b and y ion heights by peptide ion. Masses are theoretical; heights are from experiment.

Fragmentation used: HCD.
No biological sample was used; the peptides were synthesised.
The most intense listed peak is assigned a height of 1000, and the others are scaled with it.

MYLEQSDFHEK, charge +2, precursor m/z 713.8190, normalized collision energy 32
295.111,1000 = b2;
1019.443,569 = y8;
1132.527,557 = y9;
762.342,383 = y6;
413.214,344 = y3;
890.400,305 = y7;
560.283,302 = y4;
408.195,213 = b3;
675.310,123 = y5;
566.767,100 = y9^2;
1295.590,99 = y10;
276.155,98 = y2;
147.113,65 = y1;
537.238,59 = b4;
648.299,49 = y10^2;
510.225,34 = y8^2;
445.704,30 = y7^2;
1151.483,12 = b9;
665.296,10 = b5;
867.355,8 = b7;
381.674,7 = y6^2;
1280.525,5 = b10

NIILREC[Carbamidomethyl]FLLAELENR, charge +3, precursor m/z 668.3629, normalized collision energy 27
888.477,1000 = y14^2;
731.368,772 = y6;
844.452,439 = y7;
660.331,408 = y5;
531.289,273 = y4;
831.935,251 = y13^2;
228.134,250 = b2;
1046.545,250 = b8;
1159.629,247 = b9;
580.318,189 = b9^2;
523.776,167 = b8^2;
418.204,166 = y3;
289.162,100 = y2;
636.860,78 = b10^2;
341.218,76 = b3;
957.536,72 = y8;
899.477,66 = b7;
422.730,53 = y7^2;
775.393,52 = y12^2;
450.242,44 = b7^2;
1272.713,42 = b10;
672.379,40 = b11^2;
366.188,28 = y6^2;
175.119,23 = y1;
610.404,20 = b5;
1104.605,16 = y9;
479.272,15 = y8^2;
736.900,14 = b12^2;
739.446,14 = b6;
1343.750,13 = b11;
945.019,11 = y15^2;
454.302,10 = b4;
1472.793,5 = b12;
266.148,5 = y4^2;
330.669,4 = y5^2;
793.442,4 = b13^2;
1393.678,3 = y11

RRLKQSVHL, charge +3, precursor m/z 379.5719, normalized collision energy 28
503.307,1000 = b8^2;
434.777,321 = b7^2;
269.161,211 = y2;
132.102,201 = y1;
385.243,118 = b6^2;
368.229,69 = y3;
868.548,54 = b7;
277.698,31 = b4^2;
157.108,26 = b2^2

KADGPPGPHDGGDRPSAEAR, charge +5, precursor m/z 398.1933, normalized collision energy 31
508.249,1000 = y10^2;
372.188,956 = b4;
565.763,914 = y11^2;
506.906,841 = y15^3;
423.197,761 = y12^3;
246.156,598 = y2;
634.292,596 = y12^2;
474.555,478 = y14^3;
711.329,454 = y14^2;
630.321,334 = y6;
455.548,313 = y13^3;
393.714,246 = y7^2;
682.819,214 = y13^2;
175.119,200 = y1;
533.268,68 = y5

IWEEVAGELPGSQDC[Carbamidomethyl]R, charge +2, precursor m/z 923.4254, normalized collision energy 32
819.341,1000 = y7;
1189.527,589 = y11;
1118.490,561 = y10;
335.150,363 = y2;
932.425,293 = y8;
300.171,258 = b2;
1288.595,163 = y12;
429.213,150 = b3;
558.256,129 = b4;
1546.680,123 = y14;
1417.638,112 = y13;
1061.468,93 = y9;
914.425,74 = b8;
722.289,69 = y6;
728.361,55 = b6;
657.324,45 = b5;
450.177,42 = y3;
175.119,37 = y1;
665.267,32 = y5;
578.235,22 = y4;
785.383,18 = b7;
1027.510,9 = b9

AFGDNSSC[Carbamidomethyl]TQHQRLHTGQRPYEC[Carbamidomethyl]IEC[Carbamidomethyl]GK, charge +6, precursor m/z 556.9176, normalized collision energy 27
219.113,1000 = b2;
493.208,1000 = y4;
364.165,682 = y3;
614.276,391 = b16^3;
606.292,376 = y5;
204.134,270 = y2;
505.204,241 = b5;
711.342,221 = y17^3;
391.161,194 = b4;
757.029,193 = y18^3;
833.397,193 = y20^3;
147.113,160 = y1;
276.134,150 = b3;
656.295,136 = y10^2;
592.236,129 = b6;
533.241,127 = y13^3;
799.359,118 = y13^2;
668.656,92 = y16^3;
748.835,85 = y12^2;
720.324,74 = y11^2;
247.107,68 = y4^2;
578.244,64 = y9^2;
303.649,47 = y5^2;
383.665,34 = y6^2

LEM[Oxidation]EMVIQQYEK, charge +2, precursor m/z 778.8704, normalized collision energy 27
808.420,1000 = y6;
907.488,713 = y7;
1167.571,548 = y9;
695.336,518 = y5;
1038.529,491 = y8;
657.807,303 = y10^2;
439.219,297 = y3;
243.134,271 = b2;
390.169,256 = b3;
1314.607,255 = y10;
567.277,245 = y4;
519.212,196 = b4;
749.321,195 = b6;
147.113,160 = y1;
650.252,134 = b5;
722.328,95 = y11^2;
276.155,89 = y2;
862.405,85 = b7

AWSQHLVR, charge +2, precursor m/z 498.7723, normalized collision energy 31
739.421,1000 = y6;
524.330,272 = y4;
258.124,234 = b2;
652.389,163 = y5;
370.214,153 = y6^2;
463.254,134 = y7^2;
175.119,126 = y1;
387.271,112 = y3;
274.187,89 = y2;
262.669,69 = y4^2;
925.500,29 = y7;
610.273,22 = b5;
345.156,21 = b3;
326.698,12 = y5^2;
362.182,12 = b6^2;
822.426,6 = b7

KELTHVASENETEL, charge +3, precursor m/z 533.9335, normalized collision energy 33
132.102,1000 = y1;
555.283,730 = b10^2;
619.804,582 = b11^2;
498.261,293 = b9^2;
609.336,240 = b5;
708.404,235 = b6;
779.441,187 = b7;
670.328,183 = b12^2;
433.740,125 = b8^2;
390.224,117 = b7^2;
305.171,106 = b5^2;
261.145,104 = y2;
995.516,85 = b9;
354.706,74 = b6^2;
734.849,68 = b13^2;
371.229,67 = b3;
258.145,61 = b2;
472.277,55 = b4;
1109.559,54 = b10;
362.192,40 = y3;
866.473,39 = b8;
1238.601,37 = b11;
491.235,15 = y4

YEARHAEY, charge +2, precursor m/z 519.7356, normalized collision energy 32
429.199,1000 = b7^2;
746.358,962 = y6;
293.113,766 = b2;
364.677,659 = b6^2;
520.251,641 = b4;
875.401,612 = y7;
657.310,515 = b5;
728.347,430 = b6;
329.159,360 = b5^2;
857.390,350 = b7;
182.081,338 = y1;
438.204,299 = y7^2;
373.683,123 = y6^2;
675.321,116 = y5;
519.220,69 = y4;
311.124,38 = y2;
364.150,33 = b3

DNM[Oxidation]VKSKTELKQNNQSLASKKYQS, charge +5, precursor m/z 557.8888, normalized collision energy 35
106.050,1000 = y1;
230.077,885 = b2;
377.113,697 = b3;
740.394,590 = y6;
525.267,487 = y4;
506.277,453 = y9^2;
406.219,434 = y7^2;
370.701,409 = y6^2;
811.431,393 = y7;
656.345,354 = y17^3;
579.648,283 = y15^3;
627.328,265 = y11^2;
812.426,260 = y14^2;
653.362,244 = y5;
570.306,233 = y10^2;
549.610,230 = b14^3;
462.761,223 = y8^2;
621.307,214 = b16^3;
234.108,199 = y2;
684.349,189 = y12^2;
592.297,172 = b15^3;
748.379,143 = y13^2;
581.792,107 = b10^2;
924.515,101 = y8;
728.054,100 = y19^3;
476.181,86 = b4;
397.172,85 = y3;
645.840,75 = b11^2;
460.729,74 = b8^2;
709.869,71 = b12^2;
327.184,67 = y5^2;
410.205,62 = b7^2;
766.891,58 = b13^2;
541.953,56 = y14^3;
511.596,56 = b13^3;
1011.547,55 = y9

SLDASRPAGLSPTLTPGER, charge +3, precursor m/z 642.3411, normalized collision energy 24
435.738,1000 = y8^2;
862.950,997 = y17^2;
1055.548,582 = b11;
870.468,486 = y8;
458.236,367 = y4;
201.123,344 = b2;
559.283,341 = y5;
968.516,279 = b10;
479.254,224 = y9^2;
528.278,220 = b11^2;
672.367,216 = y6;
316.150,206 = b3;
855.432,200 = b9;
773.415,176 = y7;
805.436,136 = y16^2;
769.918,125 = y15^2;
484.762,121 = b10^2;
630.321,111 = b6;
627.328,102 = b13^2;
957.500,76 = y9;
229.622,62 = y4^2;
726.402,55 = y14^2;
175.119,53 = y1;
734.394,49 = b15^2;
798.410,35 = b8;
576.804,30 = b12^2;
648.351,30 = y13^2

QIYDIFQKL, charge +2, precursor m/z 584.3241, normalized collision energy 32
260.197,1000 = y2;
535.324,594 = y4;
926.498,556 = y7;
763.435,386 = y6;
648.408,339 = y5;
242.150,231 = b2;
388.255,217 = y3;
518.777,160 = b8^2;
520.240,107 = b4;
132.102,78 = y1;
633.324,61 = b5;
405.213,44 = b3;
780.393,43 = b6;
1039.582,40 = y8;
463.753,32 = y7^2;
324.708,11 = y5^2